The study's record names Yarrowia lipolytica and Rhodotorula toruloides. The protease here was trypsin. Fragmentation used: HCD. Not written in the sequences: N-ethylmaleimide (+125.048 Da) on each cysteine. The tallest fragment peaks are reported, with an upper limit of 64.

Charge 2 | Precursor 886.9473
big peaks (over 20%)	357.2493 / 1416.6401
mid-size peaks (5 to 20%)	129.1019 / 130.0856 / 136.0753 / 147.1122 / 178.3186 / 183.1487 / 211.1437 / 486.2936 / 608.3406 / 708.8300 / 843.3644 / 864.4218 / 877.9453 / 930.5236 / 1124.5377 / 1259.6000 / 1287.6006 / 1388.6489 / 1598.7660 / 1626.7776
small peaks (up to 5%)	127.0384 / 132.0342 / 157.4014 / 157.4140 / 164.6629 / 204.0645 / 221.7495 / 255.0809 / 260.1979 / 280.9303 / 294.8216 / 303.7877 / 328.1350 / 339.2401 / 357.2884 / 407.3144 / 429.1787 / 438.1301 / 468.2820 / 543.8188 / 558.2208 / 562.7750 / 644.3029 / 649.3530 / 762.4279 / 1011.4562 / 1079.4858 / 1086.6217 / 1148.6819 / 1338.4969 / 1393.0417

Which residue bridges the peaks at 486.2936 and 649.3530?
The residue mass of tyrosine (Y) is 163.0633, which matches the gap of 163.0594.

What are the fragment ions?
129.10 y1-H2O; 130.09 y1-NH3; 136.08 Imm-Y; 147.11 y1; 183.15 PI-CO internal; 211.14 PI internal; 260.20 y2; 328.14 b2; 339.24 y3-H2O; 357.25 y3; 429.18 b3; 468.28 y4-H2O; 486.29 y4; 543.82 y9++; 558.22 b4; 562.78 b9++; 608.34 y10++; 644.30 b10++; 649.35 y5; 708.83 b11++; 762.43 y6; 843.36 b6; 877.95 parent-H2O++; 930.52 y8; 1011.46 b8; 1086.62 y9; 1124.54 b9; 1259.60 a10; 1287.60 b10; 1388.65 a11; 1416.64 b11; 1626.78 b13

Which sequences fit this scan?
CVTEERPALYEPIK (confident)